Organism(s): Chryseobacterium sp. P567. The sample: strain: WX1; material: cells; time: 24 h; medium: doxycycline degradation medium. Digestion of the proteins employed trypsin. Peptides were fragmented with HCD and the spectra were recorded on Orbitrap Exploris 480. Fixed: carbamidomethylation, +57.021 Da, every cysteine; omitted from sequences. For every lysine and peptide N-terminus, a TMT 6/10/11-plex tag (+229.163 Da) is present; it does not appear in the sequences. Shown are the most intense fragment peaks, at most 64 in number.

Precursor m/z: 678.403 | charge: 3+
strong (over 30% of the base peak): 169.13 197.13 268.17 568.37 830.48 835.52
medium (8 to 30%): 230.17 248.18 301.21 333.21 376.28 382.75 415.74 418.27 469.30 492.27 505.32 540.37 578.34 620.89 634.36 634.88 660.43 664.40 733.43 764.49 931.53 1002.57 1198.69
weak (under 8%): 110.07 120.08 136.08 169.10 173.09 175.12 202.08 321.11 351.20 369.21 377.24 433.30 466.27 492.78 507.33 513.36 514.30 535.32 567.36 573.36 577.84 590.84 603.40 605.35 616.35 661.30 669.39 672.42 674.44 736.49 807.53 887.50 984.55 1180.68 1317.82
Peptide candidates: {"APAVPVAPVATPVEEK": 0.99}
Modified residues: only the fixed ones | Chemical formula: C88[13C]8H159N19[15N]2O26 | Theoretical neutral mass: 2032.1974 Da | Cleavages seen: 12 of 15 | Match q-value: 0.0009 | Protein match: Translation initiation factor IF-2 (infB, A0A411DR33) | Residues whose order the peaks leave open: P2-A3, P5-V6, P8-V9
Peak assignments: 376.28 y1, 505.32 y2, 634.36 y3, 733.43 y4, 830.48 y5, 415.74 y5++, 931.53 y6, 466.27 y6++, 1002.57 y7, 1198.69 y9, 578.34 y15+++, 301.21 b1, 469.30 b3, 568.37 b4, 764.49 b6, 835.52 b7, 616.35 y3-H2O, 984.55 y7-H2O, 492.78 y7-H2O++, 1180.68 y9-H2O, 590.84 y9-H2O++, 540.37 a4, 736.49 a6, 807.53 a7, 169.10 int(PA), 169.13 int(VP-CO), 173.09 int(AT), 197.13 int(VP), 268.17 int(PAV), 369.21 int(PVAT), 535.32 int(PAVPVA), 230.17 cleaved tag